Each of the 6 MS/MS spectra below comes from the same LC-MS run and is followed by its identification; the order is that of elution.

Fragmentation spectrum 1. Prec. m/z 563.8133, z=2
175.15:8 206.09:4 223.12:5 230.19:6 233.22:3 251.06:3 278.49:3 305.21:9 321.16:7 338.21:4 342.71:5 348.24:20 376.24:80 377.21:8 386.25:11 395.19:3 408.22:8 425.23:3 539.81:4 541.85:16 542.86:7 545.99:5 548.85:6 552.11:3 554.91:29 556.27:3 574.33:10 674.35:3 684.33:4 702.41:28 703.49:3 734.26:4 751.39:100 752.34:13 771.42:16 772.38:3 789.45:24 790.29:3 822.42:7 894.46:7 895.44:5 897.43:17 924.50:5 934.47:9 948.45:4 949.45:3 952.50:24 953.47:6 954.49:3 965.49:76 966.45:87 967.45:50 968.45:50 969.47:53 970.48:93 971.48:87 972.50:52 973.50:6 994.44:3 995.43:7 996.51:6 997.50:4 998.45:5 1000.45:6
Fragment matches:
175.15: y1
338.21: y2
425.23: y3
751.39: y6
376.24: b1
574.33: b3
702.41: b4
789.45: b5
952.50: b6
321.16: y2-NH3
408.22: y3-NH3
734.26: y6-NH3
556.27: b3-H2O
684.33: b4-H2O
771.42: b5-H2O
934.47: b6-H2O
348.24: a1
924.50: a6
554.91: p-H2O++
377.21: b1 isotope
703.49: b4 isotope
752.34: y6 isotope
790.29: b5 isotope
953.47: b6 isotope
Candidate peptides:
* [+304.2071]-APTQSYR, confident
Explained intensity: 37%; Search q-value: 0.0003; Residues the ladder does not order: P2-T3

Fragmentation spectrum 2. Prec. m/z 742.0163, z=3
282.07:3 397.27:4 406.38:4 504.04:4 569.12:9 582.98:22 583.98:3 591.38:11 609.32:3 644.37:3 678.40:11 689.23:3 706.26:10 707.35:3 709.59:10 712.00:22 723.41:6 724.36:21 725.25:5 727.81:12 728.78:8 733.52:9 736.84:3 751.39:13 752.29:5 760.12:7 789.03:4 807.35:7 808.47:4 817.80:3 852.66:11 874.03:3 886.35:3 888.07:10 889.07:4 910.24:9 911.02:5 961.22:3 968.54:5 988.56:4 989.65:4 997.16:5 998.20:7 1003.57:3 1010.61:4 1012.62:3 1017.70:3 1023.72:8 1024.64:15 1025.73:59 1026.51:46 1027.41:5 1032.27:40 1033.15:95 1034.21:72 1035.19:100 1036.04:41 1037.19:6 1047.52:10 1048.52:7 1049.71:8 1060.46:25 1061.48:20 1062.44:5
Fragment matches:
706.26: y6
807.35: y7
1060.46: y10
910.24: y16++
591.38: b3
751.39: b4
582.98: b7++
709.59: b10++
760.12: b11++
852.66: b13++
888.07: b14++
1025.73: b16++
707.35: y6 isotope
752.29: b4 isotope
808.47: y7 isotope
1061.48: y10 isotope
Candidate peptides:
* [+304.2071]-TGQC[+57.0215]PC[+57.0215]RPGVTGQAC[+57.0215]DR, confident
Explained intensity: 26%; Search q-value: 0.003; Residues the ladder does not order: G2-Q3, P5-R7, P8-V10, G12-Q13, C15-D16

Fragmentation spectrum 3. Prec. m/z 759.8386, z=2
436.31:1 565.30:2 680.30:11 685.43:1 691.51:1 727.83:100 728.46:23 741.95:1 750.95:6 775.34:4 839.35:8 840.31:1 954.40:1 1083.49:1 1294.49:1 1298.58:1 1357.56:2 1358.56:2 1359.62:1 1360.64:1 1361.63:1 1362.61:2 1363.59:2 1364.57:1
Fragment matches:
839.35: y8
436.31: b1
565.30: b2
680.30: b3
750.95: p-H2O++
840.31: y8 isotope
Candidate peptides:
* [+304.2071]-MEDSM[+15.9949]GGC[+57.0215]GVR, fairly confident
Explained intensity: 17%; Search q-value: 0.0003; Residues the ladder does not order: S4-R11

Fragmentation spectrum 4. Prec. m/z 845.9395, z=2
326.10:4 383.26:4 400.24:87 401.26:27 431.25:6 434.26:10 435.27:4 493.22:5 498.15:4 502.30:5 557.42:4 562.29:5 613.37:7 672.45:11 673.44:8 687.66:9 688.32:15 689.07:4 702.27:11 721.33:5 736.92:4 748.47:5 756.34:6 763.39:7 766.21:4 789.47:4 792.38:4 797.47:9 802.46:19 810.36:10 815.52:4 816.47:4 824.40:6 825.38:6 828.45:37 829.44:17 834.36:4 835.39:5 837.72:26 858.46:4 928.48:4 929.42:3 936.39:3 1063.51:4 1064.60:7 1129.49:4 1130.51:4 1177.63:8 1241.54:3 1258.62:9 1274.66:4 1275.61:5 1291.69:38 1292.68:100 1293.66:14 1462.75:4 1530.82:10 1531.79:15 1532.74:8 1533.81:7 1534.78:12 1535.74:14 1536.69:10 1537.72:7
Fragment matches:
400.24: y4
756.34: y7
928.48: y9
1129.49: y11
434.26: b1
562.29: b2
763.39: b4
834.36: b5
1063.51: b7
1291.69: b9
326.10: y3-NH3
383.26: y4-NH3
498.15: y5-NH3
1274.66: b9-NH3
401.26: y4 isotope
Candidate peptides:
* [+304.2071]-EQSNATQLDGPAR, confident
Explained intensity: 30%; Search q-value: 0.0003; Residues the ladder does not order: S3-N4, L8-D9, G10-R13

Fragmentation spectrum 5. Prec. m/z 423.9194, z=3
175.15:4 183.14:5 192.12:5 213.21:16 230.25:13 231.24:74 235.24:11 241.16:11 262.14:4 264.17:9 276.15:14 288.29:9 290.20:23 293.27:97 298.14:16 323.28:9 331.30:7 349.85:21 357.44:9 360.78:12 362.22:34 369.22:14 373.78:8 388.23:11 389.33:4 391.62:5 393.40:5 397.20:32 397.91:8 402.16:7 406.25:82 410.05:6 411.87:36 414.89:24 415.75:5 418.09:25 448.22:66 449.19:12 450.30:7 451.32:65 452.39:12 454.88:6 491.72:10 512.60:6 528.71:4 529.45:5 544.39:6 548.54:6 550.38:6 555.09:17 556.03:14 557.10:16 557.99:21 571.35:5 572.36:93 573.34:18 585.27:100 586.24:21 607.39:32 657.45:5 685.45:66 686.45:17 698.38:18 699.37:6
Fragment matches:
175.15: y1
288.29: y2
448.22: y3
585.27: y4
293.27: y4++
698.38: y5
349.85: y5++
406.25: y6++
454.88: y7++
362.22: b1
572.36: b3
685.45: b4
411.87: b5++
491.72: b6++
548.54: b7++
544.39: a3
418.09: p-H2O+++
449.19: y3 isotope
573.34: b3 isotope
586.24: y4 isotope
686.45: b4 isotope
699.37: y5 isotope
Candidate peptides:
* [+304.2071]-GPLLHC[+57.0215]LR, confident
Explained intensity: 56%; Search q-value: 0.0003; Residues the ladder does not order: none

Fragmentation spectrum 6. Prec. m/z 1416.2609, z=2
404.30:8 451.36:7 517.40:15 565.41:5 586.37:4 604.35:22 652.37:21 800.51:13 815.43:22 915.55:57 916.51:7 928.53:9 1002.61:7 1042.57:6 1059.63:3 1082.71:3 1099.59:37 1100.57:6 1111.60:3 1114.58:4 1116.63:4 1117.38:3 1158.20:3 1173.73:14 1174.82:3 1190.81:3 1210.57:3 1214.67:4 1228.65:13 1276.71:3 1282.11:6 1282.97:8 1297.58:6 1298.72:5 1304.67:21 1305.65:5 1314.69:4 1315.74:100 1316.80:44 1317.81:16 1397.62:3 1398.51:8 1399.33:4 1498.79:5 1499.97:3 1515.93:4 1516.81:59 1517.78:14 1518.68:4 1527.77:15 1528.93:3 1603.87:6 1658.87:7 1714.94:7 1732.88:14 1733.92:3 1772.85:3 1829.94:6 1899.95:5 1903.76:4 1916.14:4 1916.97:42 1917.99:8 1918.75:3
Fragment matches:
451.36: y1
565.41: y2
652.37: y3
815.43: y4
928.53: y5
1042.57: y6
1099.59: y7
1228.65: y8
1315.74: y9
1527.77: y11
1658.87: y12
1829.94: y14
1916.97: y15
1114.58: y18++
1158.20: y19++
1214.67: y20++
404.30: b1
517.40: b2
604.35: b3
800.51: b5
915.55: b6
1002.61: b7
1059.63: b8
1173.73: b9
1304.67: b10
1516.81: b12
1603.87: b13
1732.88: b14
1210.57: y8-H2O
1297.58: y9-H2O
1397.62: y10-NH3
1899.95: y15-NH3
586.37: b3-H2O
1498.79: b12-H2O
1714.94: b14-H2O
1276.71: a10
916.51: b6 isotope
1100.57: y7 isotope
1174.82: b9 isotope
1305.65: b10 isotope
1316.80: y9 isotope
1499.97: b12-H2O isotope
1517.78: b12 isotope
1528.93: y11 isotope
1733.92: b14 isotope
1917.99: y15 isotope
Candidate peptides:
* [+304.2071]-VLSPVDSGNMLVSEGNLYSNK[+304.2071], confident
Explained intensity: 88%; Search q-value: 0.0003; Residues the ladder does not order: P4-V5, L11-V12

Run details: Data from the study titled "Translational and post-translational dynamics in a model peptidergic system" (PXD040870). Taxonomy: Rattus norvegicus. Tissue lysed, trypsin digested, TMTpro 16-plex labelled and pooled; high pH reversed-phase fractionation (20 fractions) or TiO2/FeNTA phosphopeptide enrichment; nano-LC Orbitrap Fusion Lumos, SPS-MS3. The sample: strain: Sprague Dawley; material: supraoptic nucleus (neuronal cell bodies); group: treatments mixed within TMT plex: control and 48 h water deprivation; fraction: 12. The protease here was trypsin. The fragmentation method was CID, and the measurements were made on Orbitrap Fusion Lumos. Expect fragment mass errors of up to 0.5 m/z.